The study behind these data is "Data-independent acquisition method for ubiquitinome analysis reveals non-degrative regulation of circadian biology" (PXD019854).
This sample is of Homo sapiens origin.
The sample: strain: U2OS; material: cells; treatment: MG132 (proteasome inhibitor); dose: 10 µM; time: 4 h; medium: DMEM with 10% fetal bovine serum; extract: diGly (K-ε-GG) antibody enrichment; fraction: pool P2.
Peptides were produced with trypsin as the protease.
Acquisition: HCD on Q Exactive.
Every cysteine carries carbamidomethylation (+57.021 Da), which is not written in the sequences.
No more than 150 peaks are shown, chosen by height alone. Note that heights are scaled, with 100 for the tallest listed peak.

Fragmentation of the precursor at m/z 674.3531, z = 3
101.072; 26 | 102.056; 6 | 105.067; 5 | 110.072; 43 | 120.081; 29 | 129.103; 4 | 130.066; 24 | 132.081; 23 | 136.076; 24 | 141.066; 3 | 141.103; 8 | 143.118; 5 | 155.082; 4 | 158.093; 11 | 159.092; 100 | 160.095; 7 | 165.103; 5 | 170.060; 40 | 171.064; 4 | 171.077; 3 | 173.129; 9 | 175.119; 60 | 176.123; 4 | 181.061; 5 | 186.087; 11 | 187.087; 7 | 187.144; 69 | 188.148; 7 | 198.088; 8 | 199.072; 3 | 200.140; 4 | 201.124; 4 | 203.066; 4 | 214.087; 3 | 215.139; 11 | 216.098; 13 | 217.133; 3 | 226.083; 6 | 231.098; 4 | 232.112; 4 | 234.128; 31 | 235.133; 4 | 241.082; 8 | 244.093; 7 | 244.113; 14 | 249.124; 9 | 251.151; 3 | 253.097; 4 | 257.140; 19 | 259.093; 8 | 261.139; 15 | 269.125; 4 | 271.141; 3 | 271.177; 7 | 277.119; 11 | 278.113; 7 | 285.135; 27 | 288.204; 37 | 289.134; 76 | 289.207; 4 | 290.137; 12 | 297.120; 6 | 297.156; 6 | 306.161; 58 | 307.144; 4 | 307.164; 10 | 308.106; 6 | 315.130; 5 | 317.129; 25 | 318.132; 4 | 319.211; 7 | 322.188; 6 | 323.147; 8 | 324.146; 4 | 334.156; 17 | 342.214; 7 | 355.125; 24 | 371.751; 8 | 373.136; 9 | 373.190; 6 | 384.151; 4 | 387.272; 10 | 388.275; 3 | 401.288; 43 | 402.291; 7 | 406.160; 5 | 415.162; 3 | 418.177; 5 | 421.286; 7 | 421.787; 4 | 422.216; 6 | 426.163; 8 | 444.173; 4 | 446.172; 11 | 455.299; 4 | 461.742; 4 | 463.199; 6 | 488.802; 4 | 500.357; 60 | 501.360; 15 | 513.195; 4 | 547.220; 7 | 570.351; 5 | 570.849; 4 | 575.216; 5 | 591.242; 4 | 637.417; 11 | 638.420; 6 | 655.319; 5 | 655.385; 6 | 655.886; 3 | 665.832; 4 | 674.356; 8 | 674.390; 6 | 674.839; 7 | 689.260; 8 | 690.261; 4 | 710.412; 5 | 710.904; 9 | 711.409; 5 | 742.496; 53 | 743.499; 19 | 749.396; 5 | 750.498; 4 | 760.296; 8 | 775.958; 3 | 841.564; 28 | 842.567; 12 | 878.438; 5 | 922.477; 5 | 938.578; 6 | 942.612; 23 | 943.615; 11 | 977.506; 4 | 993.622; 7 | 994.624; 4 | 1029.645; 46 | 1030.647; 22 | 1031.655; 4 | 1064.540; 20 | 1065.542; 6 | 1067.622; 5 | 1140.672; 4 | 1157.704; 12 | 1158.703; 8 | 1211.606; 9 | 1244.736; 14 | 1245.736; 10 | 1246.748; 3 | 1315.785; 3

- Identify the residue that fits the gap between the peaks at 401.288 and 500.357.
  Between the peaks lies a gap of 99.069, matching valine (V), for which the residue mass is 99.068.

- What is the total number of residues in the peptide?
  The peptide has 16 residues.

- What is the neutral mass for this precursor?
  Result 2020.037 Da; calc: (m/z − 1.00728) × 3.

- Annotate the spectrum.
  101.07 immonium Q
102.06 immonium E
120.08 immonium F
158.09 y1-NH3
159.09 immonium W
160.10 immonium W M+1
173.13 int. TV-CO
175.12 y1
176.12 y1 M+1
186.09 int. NA
198.09 int. SQ-H2O
201.12 int. TV
216.10 int. SQ
226.08 int. EN-H2O
231.10 int. EE-CO
241.08 int. EE-H2O
244.09 int. EN
249.12 int. FE-CO
259.09 int. EE
271.18 y2-NH3
277.12 int. FE
288.20 y2
289.21 y2 M+1
297.12 int. ENA-H2O
306.16 a2
307.16 a2 M+1
315.13 int. ENA
334.16 b2
342.21 int. VK[+114.0429]
355.13 int. EEN-H2O
371.75 y5++
373.14 int. EEN
401.29 y3
402.29 y3 M+1
406.16 int. FEE
421.29 y6++
421.79 y6++ M+1
444.17 int. EENA
455.30 int. K[+114.0429]VL
463.20 b3
500.36 y4
501.36 y4 M+1
570.35 y9-H2O++
570.85 y9-H2O++ M+1
674.36 precursor+++
689.26 b5-NH3
690.26 b5-NH3 M+1
742.50 y5
743.50 y5 M+1
760.30 b6-NH3
841.56 y6
842.57 y6 M+1
942.61 y7
943.62 y7 M+1
1029.65 y8
1030.65 y8 M+1
1031.66 y8 M+2
1140.67 y9-NH3
1157.70 y9
1158.70 y9 M+1
1244.74 y10
1245.74 y10 M+1
1246.75 y10 M+2

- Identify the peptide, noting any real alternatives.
  WFEENASQSTVK[+114.0429]VLIR
Reliability: 0.99
Competing matches: none close

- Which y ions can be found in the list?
  y1, y2, y3, y4, y5, y6, y7, y8, y9 and y10.